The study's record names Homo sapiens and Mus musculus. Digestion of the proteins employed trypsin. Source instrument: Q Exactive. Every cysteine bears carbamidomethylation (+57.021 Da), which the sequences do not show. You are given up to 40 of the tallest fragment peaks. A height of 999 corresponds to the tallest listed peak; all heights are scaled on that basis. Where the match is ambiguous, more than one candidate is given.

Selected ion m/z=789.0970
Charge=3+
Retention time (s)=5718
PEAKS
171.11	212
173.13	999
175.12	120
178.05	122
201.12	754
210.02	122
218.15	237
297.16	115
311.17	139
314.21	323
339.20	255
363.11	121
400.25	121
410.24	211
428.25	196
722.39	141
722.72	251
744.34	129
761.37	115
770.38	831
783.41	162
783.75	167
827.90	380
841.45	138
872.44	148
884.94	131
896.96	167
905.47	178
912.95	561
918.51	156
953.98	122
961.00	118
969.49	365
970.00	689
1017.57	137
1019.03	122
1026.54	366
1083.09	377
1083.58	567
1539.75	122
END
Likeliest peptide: no confident match
Neutral mass: 2364.269 Da